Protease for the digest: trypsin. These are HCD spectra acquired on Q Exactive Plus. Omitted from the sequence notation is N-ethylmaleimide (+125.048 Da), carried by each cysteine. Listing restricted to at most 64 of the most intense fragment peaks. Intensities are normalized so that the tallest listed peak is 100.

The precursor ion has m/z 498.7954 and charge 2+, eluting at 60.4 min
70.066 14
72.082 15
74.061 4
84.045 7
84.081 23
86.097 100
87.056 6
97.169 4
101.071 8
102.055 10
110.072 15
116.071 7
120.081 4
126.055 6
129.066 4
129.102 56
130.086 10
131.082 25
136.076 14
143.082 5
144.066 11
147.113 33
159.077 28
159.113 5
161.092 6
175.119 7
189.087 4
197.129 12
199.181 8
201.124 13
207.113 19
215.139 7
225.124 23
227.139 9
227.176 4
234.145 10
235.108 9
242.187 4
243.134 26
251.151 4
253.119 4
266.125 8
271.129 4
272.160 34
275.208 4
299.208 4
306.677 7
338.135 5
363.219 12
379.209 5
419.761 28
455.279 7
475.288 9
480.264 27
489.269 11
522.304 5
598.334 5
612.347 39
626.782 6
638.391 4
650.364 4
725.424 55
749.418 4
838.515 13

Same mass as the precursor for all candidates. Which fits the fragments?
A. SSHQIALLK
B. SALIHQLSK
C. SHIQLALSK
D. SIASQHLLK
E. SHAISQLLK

Pick B, SALIHQLSK. Matched b and y ion counts: 2 for A, 14 for B, 4 for C, 7 for D and 2 for E.

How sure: very high, 99%
Interpreted peaks: 147.113: y1 +K | 234.145: y2 +S | 475.288: y4 +QL | 612.347: y5 +H | 306.677: y5++ | 725.424: y6 +I | 363.219: y6++ | 838.515: y7 +L | 419.761: y7++ | 455.279: y8++ +A | 159.077: b2 +SA | 272.160: b3 +L | 522.304: b5 +IH | 650.364: b6 +Q | 129.102: y1-H2O | 130.086: y1-NH3 | 131.082: a2 | 199.181: int LI-CO | 201.124: int LS | 227.176: int LI | 251.151: int IH | 266.125: int HQ | 379.209: int IHQ | 84.045: imm(Q-NH3) | 84.081: imm(K-NH3) | 86.097: imm(L/I) | 101.071: imm(Q) | 110.072: imm(H)